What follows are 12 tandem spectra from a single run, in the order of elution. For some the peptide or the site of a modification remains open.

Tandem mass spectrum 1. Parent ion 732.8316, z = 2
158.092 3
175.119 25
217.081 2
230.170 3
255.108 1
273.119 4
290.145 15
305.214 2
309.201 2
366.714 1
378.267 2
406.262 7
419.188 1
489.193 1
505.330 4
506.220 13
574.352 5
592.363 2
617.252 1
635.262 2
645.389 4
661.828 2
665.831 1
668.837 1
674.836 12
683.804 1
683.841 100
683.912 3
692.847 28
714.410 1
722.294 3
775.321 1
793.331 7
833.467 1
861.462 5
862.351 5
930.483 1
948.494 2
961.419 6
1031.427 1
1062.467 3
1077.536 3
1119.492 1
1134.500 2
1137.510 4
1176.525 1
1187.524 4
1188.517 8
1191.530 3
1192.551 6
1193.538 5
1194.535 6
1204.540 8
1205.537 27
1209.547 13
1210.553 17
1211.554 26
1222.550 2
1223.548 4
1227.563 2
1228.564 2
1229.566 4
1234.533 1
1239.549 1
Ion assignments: y1+ +R 175.12, y2+ +D 290.15, y3+ +E 419.19, y4+ +S 506.22, y5+ +E 635.26, y6+ +S 722.29, y7+ +A 793.33, b1+ +(tmtpro)-T 406.26, b2+ +V 505.33, y1-NH3+ 158.09, y2-NH3+ 273.12, y4-NH3+ 489.19, y5-H2O+ 617.25, y7-H2O+ 775.32, y8-H3PO4+ 862.35, y9-H3PO4+ 961.42, b3-H3PO4+ 574.35, b4-H3PO4+ 645.39, b6-H3PO4+ 861.46, b7-H3PO4+ 948.49, b8-H3PO4+ 1077.54, a1+ 378.27, prec-H3PO4++ 683.84, internal SE 217.08, intact tag 305.21
Best candidate: (tmtpro)-TVS(ph)ASESEDR [confident]
Mods: a TMTpro tag on the N-terminus and phosphorylation on S3; Molecular formula: C49[13C]7H95N14[15N]2O27P; Precursor error: +1.4 ppm; Species: Homo sapiens

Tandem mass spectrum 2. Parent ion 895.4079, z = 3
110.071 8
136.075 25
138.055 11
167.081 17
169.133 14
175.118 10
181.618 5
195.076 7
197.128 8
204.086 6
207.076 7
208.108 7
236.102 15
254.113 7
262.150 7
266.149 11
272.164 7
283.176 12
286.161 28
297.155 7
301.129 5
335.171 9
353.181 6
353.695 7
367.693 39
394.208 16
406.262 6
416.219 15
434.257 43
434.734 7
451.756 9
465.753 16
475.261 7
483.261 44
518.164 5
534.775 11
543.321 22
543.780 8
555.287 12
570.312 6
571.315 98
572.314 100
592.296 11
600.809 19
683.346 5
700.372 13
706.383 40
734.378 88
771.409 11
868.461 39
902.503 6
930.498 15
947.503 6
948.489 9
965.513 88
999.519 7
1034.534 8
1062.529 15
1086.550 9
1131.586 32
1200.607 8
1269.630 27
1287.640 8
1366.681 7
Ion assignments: y1+ +R 175.12, y2+ +S 262.15, y5+ +GGV 475.26, y6+ +P 572.31, y7+ +Q 700.37, y8+ +A 771.41, y9+ +P 868.46, y9++ 434.73, y10+ +P 965.51, y10++ 483.26, b1+ +(tmtpro)-E 434.26, b2+ +H 571.32, b2++ 286.16, b3+ +Y 734.38, b3++ 367.69, b4++ +P 416.22, b5+ +V 930.50, b5++ 465.75, y6-NH3+ 555.29, y7-NH3+ 683.35, y10-H2O+ 947.50, y10-NH3+ 948.49, y11-H3PO4+ 1034.53, y12-H3PO4+ 1131.59, b6-H2O+ 999.52, b7-H3PO4+ 1086.55, b7-H3PO4++ 543.78, a1+ 406.26, a2+ 543.32, a3+ 706.38, a5+ 902.50, internal PV-CO 169.13, internal PV 197.13, internal PPA 266.15, internal PAQ 297.16, internal HY 301.13, internal PPAQ 394.21, imm. H 110.07, imm. Y 136.08
Best candidate: (tmtpro)-EHYPVSS(ph)PSSPS(ph)PPAQPGGVSR [leaning] / (tmtpro)-EHYPVS(ph)SPSSPS(ph)PPAQPGGVSR [doubtful] / (tmtpro)-EHYPVSS(ph)PSS(ph)PSPPAQPGGVSR [doubtful] / (tmtpro)-EHYPVSSPSS(ph)PS(ph)PPAQPGGVSR [doubtful]
Too few site-determining ions to place the modification firmly.
Species: Homo sapiens

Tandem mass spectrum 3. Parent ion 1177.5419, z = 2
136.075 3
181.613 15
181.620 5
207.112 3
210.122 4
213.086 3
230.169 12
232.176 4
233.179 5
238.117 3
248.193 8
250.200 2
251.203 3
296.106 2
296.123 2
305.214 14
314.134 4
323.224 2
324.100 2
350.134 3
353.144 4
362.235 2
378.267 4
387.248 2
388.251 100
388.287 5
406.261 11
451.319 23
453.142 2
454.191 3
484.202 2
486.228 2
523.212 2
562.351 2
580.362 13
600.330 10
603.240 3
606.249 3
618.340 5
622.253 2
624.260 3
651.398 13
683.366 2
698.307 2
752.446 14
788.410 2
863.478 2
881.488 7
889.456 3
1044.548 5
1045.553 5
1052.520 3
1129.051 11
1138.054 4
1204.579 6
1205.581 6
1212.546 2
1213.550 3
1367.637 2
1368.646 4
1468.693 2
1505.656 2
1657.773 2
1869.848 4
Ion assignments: y1+ +K(tmtpro) 451.32, y2+ +E 580.36, y3+ +A 651.40, y4+ +T 752.45, y5+ +E 881.49, y6+ +Y 1044.55, y7+ +C(cam) 1204.58, y8+ +Y 1367.64, y9+ +T 1468.69, b1+ +(tmtpro)-T(ph) 486.23, b3+ +PD 698.31, y2-H2O+ 562.35, y5-H2O+ 863.48, b3-H3PO4+ 600.33, b5-H3PO4+ 788.41, b6-H3PO4+ 889.46, b7-H3PO4+ 1052.52, b8-H3PO4+ 1212.55, internal PDT-H2O 296.12, internal PDT 314.13, internal C(cam)YE 453.14, imm. Y 136.08, intact tag 305.21, y6+ iso1 1045.55, y7+ iso1 1205.58, b8-H3PO4+ iso1 1213.55
Best candidate: (tmtpro)-T(ph)PDTSTYC(cam)YETAEK(tmtpro) [fairly confident]
Mods: a TMTpro tag on the N-terminus, phosphorylation on T1, carbamidomethylation on C8 and a TMTpro tag on K14; Molecular formula: C86[13C]14H155N18[15N]4O38PS; Precursor error: +0.4 ppm; Species: Homo sapiens

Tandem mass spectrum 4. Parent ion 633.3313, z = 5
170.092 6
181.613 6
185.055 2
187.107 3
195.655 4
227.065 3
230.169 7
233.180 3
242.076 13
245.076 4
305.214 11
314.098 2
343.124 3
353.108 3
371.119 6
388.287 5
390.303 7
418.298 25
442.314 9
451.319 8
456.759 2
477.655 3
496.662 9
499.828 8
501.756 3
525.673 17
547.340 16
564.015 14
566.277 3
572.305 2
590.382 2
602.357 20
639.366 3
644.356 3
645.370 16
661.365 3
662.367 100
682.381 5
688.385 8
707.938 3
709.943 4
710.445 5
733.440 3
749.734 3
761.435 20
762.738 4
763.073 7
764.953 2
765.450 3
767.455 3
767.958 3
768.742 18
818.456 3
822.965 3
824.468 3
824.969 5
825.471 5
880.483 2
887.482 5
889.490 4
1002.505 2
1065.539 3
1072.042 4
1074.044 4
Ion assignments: y1+ +K(tmtpro) 451.32, y2++ +K(tmtpro) 442.31, y3++ +D 499.83, y4+++ +K(tmtpro) 477.66, y5+++ +G 496.66, y6+++ +S 525.67, y7+++ +D 564.02, y8+++ +D 602.36, y9+++ +E 645.37, y10+++ +E 688.39, b1+ +(tmtpro)-I 418.30, b2+ +E 547.34, b3+ +D 662.37, b4+ +V 761.44, b5+ +G 818.46, b3-H2O+ 644.36, b6-H3PO4+ 887.48, b7-H3PO4+ 1002.51, a1+ 390.30, a4+ 733.44, internal ED-H2O 227.07, internal ED 245.08, intact tag 305.21
Best candidate: (tmtpro)-IEDVGS(ph)DEEDDSGK(tmtpro)DK(tmtpro)K(tmtpro) [confident]
Mods: a TMTpro tag on the N-terminus, phosphorylation on S6, a TMTpro tag on K14, a TMTpro tag on K16 and a TMTpro tag on K17; Molecular formula: C106[13C]28H221N24[15N]8O51P; Precursor error: +2.5 ppm

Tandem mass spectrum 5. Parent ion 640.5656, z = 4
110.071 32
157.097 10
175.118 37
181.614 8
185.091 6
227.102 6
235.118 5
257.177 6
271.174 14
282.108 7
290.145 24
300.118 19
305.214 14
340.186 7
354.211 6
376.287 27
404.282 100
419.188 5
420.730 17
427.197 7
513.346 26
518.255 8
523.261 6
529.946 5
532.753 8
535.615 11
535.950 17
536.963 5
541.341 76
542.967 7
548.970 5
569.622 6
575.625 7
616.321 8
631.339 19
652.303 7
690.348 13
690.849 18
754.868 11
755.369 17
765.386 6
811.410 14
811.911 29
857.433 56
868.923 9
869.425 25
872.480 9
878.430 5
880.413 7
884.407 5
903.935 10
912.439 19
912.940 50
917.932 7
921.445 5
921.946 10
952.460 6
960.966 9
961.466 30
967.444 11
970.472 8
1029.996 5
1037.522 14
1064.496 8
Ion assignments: y1+ +R 175.12, y2+ +D 290.15, y3+ +E 419.19, y4+ +V 518.26, y5+ +L 631.34, y7+ +PE 857.43, b1+ +(tmtpro)-V 404.28, b2+ +H 541.34, b2++ 271.17, b5++ +PSD 420.73, y9-H3PO4+ 1037.52, y12-H3PO4++ 690.35, y13-H3PO4++ 754.87, y14-H3PO4++ 811.41, y15-H3PO4++ 868.92, y16-H3PO4++ 912.44, y17-H3PO4++ 960.97, b4-H2O++ 354.21, a1+ 376.29, a2+ 513.35, internal PS-CO 157.10, internal PS 185.09, internal EP 227.10, internal HP 235.12, internal PSD-H2O 282.11, internal PSD 300.12, internal PEL 340.19, imm. H 110.07, intact tag 305.21, y12-H3PO4++ iso1 690.85, y13-H3PO4++ iso1 755.37
Best candidate: (tmtpro)-VHPSDLEGREPT(ph)PELVEDR [confident]
Mods: a TMTpro tag on the N-terminus and phosphorylation on T12; Molecular formula: C100[13C]7H173N28[15N]2O40P; Precursor error: -0.2 ppm; Species: Homo sapiens

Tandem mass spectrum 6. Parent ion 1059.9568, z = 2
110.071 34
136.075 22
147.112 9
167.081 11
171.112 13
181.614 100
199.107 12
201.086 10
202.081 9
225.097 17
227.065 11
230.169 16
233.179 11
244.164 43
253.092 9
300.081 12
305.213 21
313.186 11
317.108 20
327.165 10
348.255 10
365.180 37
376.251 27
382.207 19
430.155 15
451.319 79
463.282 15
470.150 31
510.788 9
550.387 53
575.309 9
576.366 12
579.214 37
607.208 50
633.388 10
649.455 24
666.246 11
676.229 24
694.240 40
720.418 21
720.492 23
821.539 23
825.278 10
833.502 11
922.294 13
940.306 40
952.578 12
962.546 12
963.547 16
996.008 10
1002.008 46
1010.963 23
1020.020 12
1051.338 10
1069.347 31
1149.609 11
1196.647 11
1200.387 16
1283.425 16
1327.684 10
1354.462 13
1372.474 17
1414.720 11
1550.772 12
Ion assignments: y1+ +K(tmtpro) 451.32, y2+ +V 550.39, y3+ +V 649.46, y4+ +A 720.49, y5+ +T 821.54, y6+ +M 952.58, y8+ +DE 1196.65, y9+ +M 1327.68, y10+ +S 1414.72, b2-H3PO4+ 227.07, b4-H3PO4+ 470.15, b5-H3PO4+ 607.21, b6-H3PO4+ 694.24, b7-H3PO4+ 825.28, b8-H3PO4+ 940.31, b9-H3PO4+ 1069.35, b10-H3PO4+ 1200.39, b12-H3PO4+ 1372.47, prec-H3PO4++ 1010.96, internal AV 171.11, internal HS 225.10, internal DH 253.09, imm. H 110.07, intact tag 305.21
Best candidate: (ac)-S(ph)DQDHSMDEMTAVVK(tmtpro) [confident]
Mods: acetylation on the N-terminus, phosphorylation on S1 and a TMTpro tag on K15; Molecular formula: C77[13C]7H137N20[15N]2O35PS2; Precursor error: +0.9 ppm; Species: Homo sapiens

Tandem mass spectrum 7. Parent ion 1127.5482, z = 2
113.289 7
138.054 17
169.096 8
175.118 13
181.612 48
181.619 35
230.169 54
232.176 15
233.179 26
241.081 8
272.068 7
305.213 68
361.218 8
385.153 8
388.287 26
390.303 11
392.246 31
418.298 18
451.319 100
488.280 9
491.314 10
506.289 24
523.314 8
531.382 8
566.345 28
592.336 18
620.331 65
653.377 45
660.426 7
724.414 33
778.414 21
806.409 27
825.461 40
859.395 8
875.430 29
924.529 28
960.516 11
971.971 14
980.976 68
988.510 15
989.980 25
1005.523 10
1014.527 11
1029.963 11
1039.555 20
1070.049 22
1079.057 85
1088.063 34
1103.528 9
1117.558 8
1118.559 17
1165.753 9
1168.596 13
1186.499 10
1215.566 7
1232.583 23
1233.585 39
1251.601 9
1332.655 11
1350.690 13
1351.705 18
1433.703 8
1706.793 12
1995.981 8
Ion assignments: y1+ +K(tmtpro) 451.32, y2+ +D 566.35, y3+ +S 653.38, y4+ +A 724.41, y5+ +T 825.46, y6+ +V 924.53, y7+ +D 1039.56, y8+ +E 1168.60, b1+ +(tmtpro)-S 392.25, b2+ +N 506.29, b3+ +N 620.33, b4+ +W 806.41, b2-H2O+ 488.28, b5-H3PO4+ 875.43, b6-H3PO4+ 988.51, b7-H3PO4+ 1117.56, b8-H3PO4+ 1232.58, a3+ 592.34, a4+ 778.41, intact tag 305.21
Best candidate: (tmtpro)-SNNWS(ph)LEDVTASDK(tmtpro) [confident]
Mods: a TMTpro tag on the N-terminus, phosphorylation on S5 and a TMTpro tag on K14; Molecular formula: C81[13C]14H151N20[15N]4O36P; Precursor error: +0.3 ppm; Species: Homo sapiens

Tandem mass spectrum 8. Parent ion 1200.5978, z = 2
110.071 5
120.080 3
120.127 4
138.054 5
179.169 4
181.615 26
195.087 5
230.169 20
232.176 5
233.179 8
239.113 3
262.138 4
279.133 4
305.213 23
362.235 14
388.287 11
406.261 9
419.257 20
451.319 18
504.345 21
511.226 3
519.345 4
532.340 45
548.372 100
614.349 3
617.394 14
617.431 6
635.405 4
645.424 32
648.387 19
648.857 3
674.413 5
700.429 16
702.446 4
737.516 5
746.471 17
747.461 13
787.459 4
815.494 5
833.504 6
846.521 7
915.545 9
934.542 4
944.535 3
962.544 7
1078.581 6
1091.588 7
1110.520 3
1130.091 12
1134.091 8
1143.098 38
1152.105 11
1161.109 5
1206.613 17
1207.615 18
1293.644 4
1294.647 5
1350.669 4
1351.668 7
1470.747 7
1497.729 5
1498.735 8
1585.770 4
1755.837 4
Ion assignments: y1+ +K(tmtpro) 451.32, y2+ +P 548.37, b1+ +(tmtpro)-G 362.24, b2+ +G 419.26, b3+ +L 532.34, b4+ +L 645.42, b5+ +T 746.47, b6+ +S 833.50, b7+ +E 962.54, b8+ +E 1091.59, b9+ +D 1206.61, b10+ +S 1293.64, b11+ +G 1350.67, b12+ +F 1497.73, y3-H3PO4+ 617.39, b6-H2O+ 815.49, b7-H2O+ 944.54, a3+ 504.35, a4+ 617.43, imm. F 120.08, intact tag 305.21, b9+ iso1 1207.62, b10+ iso1 1294.65, b12+ iso1 1498.74
Best candidate: (tmtpro)-GGLLTSEEDSGFSTS(ph)PK(tmtpro) [tentative] / (tmtpro)-GGLLTSEEDSGFST(ph)SPK(tmtpro) [doubtful] / (tmtpro)-GGLLTSEEDSGFS(ph)TSPK(tmtpro) [doubtful]
Too few site-determining ions to place the modification firmly.
Species: Homo sapiens

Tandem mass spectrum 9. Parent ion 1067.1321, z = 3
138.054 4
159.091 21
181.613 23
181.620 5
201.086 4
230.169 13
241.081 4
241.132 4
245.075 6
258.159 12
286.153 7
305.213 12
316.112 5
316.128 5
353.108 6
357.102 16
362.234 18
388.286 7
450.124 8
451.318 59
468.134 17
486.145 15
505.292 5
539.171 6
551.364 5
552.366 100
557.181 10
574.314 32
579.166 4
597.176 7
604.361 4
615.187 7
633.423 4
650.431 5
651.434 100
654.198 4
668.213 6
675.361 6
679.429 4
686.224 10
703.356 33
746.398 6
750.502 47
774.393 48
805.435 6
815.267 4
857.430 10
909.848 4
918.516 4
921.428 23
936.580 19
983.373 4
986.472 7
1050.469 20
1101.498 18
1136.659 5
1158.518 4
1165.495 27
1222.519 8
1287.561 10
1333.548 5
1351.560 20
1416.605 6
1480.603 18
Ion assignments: y1+ +K(tmtpro) 451.32, y2+ +T 552.37, y3+ +V 651.43, y4+ +V 750.50, y5+ +W 936.58, y7+ +AE 1136.66, b1+ +(tmtpro)-G 362.23, b3+ +PD 574.31, b4+ +E 703.36, b5+ +A 774.39, b6+ +M(ox) 921.43, b7+ +E 1050.47, b8+ +D 1165.50, b9+ +G 1222.52, b10+ +E 1351.56, b11+ +E 1480.60, y3-H2O+ 633.42, b6-CH4SO+ 857.43, b7-CH4SO+ 986.47, b8-CH4SO+ 1101.50, b9-CH4SO+ 1158.52, b10-CH4SO+ 1287.56, b10-H2O+ 1333.55, b11-CH4SO+ 1416.61, a4+ 675.36, a5+ 746.40, internal EA 201.09, internal DE 245.08, internal WV-CO 258.16, internal WV 286.15, internal DEA 316.11, internal EW 316.13, imm. W 159.09, intact tag 305.21
Best candidate: (tmtpro)-GPDEAM(ox)EDGEEGS(ph)DDEAEWVVTK(tmtpro) [confident]
Mods: a TMTpro tag on the N-terminus, oxidation on M6, phosphorylation on S13 and a TMTpro tag on K23; Molecular formula: C118[13C]14H202N27[15N]4O56PS; Precursor error: +0.7 ppm; Species: Homo sapiens

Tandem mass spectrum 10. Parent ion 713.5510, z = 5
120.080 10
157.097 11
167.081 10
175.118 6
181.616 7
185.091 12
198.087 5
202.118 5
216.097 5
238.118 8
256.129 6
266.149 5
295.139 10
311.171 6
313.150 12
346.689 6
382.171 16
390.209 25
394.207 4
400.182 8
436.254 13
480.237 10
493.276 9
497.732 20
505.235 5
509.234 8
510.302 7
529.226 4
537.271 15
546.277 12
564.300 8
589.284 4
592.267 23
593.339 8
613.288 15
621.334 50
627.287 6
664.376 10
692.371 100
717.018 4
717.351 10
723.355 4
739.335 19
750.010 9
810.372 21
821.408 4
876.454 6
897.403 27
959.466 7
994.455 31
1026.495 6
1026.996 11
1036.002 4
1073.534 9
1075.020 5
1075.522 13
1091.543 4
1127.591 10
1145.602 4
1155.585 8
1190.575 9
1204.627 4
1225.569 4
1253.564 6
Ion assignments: y1+ +R 175.12, y3+ +QS 390.21, y4+ +D 505.24, y5+ +S 592.27, y6+ +F 739.34, y7+ +A 810.37, y8+ +S 897.40, y9+ +P 994.46, y9++ 497.73, y11+ +PV 1190.58, b1+ +(tmtpro)-M 436.25, b2+ +G 493.28, b3+ +Q 621.33, b4+ +A 692.37, b6+ +PS 876.45, b8+ +QS 1091.54, b9+ +L 1204.63, y10-H2O+ 1075.52, y19-H3PO4++ 1026.50, y20-H3PO4++ 1075.02, b8-H2O+ 1073.53, a3+ 593.34, a4+ 664.38, internal PS-CO 157.10, internal PS-H2O 167.08, internal PS 185.09, internal SQ-H2O 198.09, internal SQ 216.10, internal APS-H2O 238.12, internal APS 256.13, internal PPA 266.15, internal PSQ-H2O 295.14, internal PSQ 313.15, internal PPAQ 394.21, internal PSQS 400.18, internal PPAQD 509.23, imm. F 120.08, y19-H3PO4++ iso1 1027.00
Best candidate: (tmtpro)-MGQAPSQSLLPPAQDQPRS(ph)PVPSAFSDQSR [confident]
Mods: a TMTpro tag on the N-terminus and phosphorylation on S19; Molecular formula: C143[13C]7H241N42[15N]2O52PS; Precursor error: -0.4 ppm; Species: Homo sapiens

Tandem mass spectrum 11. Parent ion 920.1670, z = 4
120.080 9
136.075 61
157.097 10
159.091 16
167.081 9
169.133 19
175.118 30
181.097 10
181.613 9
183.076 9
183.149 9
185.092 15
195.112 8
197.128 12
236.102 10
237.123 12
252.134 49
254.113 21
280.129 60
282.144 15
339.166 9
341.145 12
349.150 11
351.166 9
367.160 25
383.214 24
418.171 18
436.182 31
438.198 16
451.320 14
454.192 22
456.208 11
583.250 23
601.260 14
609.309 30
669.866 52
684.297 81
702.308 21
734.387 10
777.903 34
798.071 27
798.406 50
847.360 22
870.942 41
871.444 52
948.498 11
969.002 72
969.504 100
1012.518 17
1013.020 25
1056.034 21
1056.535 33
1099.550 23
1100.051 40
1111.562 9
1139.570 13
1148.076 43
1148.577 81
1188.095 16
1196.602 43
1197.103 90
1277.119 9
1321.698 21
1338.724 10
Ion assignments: y1+ +R 175.12, y3+ +HA 383.21, y5+ +PE 609.31, y11+ 1338.72, y11++ 669.87, y12++ +E 734.39, y13++ +S 777.90, y14++ +W 870.94, y16++ +PV 969.00, y17++ +S 1012.52, y18++ +S 1056.03, y19++ +S 1099.55, y20++ +P 1148.08, y21++ +P 1196.60, y21+++ 798.07, y8-NH3+ 948.50, y9-NH3+ 1111.56, y11-NH3+ 1321.70, y20-NH3++ 1139.57, y21-NH3++ 1188.10, b2-H3PO4+ 183.08, b3-H3PO4+ 280.13, b4-H3PO4+ 367.16, b5-H3PO4+ 454.19, b6-H3PO4+ 601.26, b7-H3PO4+ 702.31, internal PS-CO 157.10, internal PS-H2O 167.08, internal PV-CO 169.13, internal PS 185.09, internal PP 195.11, internal PV 197.13, internal PPS 282.14, internal PPSSS 456.21, imm. F 120.08, imm. Y 136.08, imm. W 159.09, y21+++ iso1 798.41, y14++ iso1 871.44, y16++ iso1 969.50, y17++ iso1 1013.02, y18++ iso1 1056.54, y19++ iso1 1100.05, y20++ iso1 1148.58, y21++ iso1 1197.10
Best candidate: (ac)-AS(ph)PSSFTYYC(cam)PPSSSPVWSEPLYSLRPEHAR [fairly confident]
Mods: acetylation on the N-terminus, phosphorylation on S2 and carbamidomethylation on C10; Molecular formula: C163H234N41O53PS; Precursor error: +1.5 ppm; Species: Homo sapiens

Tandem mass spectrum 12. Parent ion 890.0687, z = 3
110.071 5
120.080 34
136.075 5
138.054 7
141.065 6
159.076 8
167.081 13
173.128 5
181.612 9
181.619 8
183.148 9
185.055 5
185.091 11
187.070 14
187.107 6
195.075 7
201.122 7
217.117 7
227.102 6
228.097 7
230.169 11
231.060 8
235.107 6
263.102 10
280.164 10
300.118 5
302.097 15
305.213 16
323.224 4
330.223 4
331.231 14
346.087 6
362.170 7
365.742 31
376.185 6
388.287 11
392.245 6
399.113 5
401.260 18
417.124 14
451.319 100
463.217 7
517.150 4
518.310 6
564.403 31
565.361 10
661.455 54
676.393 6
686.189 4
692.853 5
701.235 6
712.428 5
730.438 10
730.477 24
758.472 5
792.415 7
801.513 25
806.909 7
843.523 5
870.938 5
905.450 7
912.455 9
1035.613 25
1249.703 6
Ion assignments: y1+ +K(tmtpro) 451.32, y2+ +L 564.40, y3+ +P 661.46, y3++ 331.23, b2+ +(ac)-AA 185.09, b3+ +D 300.12, b7+ 701.24, y4-H3PO4+ 730.48, y4-H3PO4++ 365.74, y5-H3PO4+ 801.51, y5-H3PO4++ 401.26, y7-H3PO4+ 1035.61, y7-H3PO4++ 518.31, y9-H3PO4+ 1249.70, b2-H2O+ 167.08, internal GT-H2O 141.07, internal GT 159.08, internal SL-CO 173.13, internal AD 187.07, internal SL 201.12, internal DD 231.06, internal FS 235.11, internal FD 263.10, internal ADD 302.10, internal DDD 346.09, internal FDV 362.17, internal LFD 376.19, internal ADDD 417.12, internal SLFD 463.22, imm. F 120.08, intact tag 305.21
Best candidate: (ac)-AADDDNGDGTSLFDVFSAS(ph)PLK(tmtpro) [fairly confident]
Mods: acetylation on the N-terminus, phosphorylation on S19 and a TMTpro tag on K22; Molecular formula: C106[13C]7H172N25[15N]2O45P; Precursor error: -2.7 ppm; Species: Homo sapiens

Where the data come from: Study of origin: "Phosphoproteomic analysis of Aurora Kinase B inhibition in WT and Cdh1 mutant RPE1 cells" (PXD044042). The sample is from Homo sapiens. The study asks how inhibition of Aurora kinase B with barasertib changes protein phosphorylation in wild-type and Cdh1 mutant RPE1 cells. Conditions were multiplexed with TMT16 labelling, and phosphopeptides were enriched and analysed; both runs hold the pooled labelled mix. Recorded for this sample: strain: RPE1; material: cells; tmt mix: wild type and Cdh1 mutant, barasertib and untreated. The digesting enzyme was trypsin. Instrument: Orbitrap Eclipse, HCD.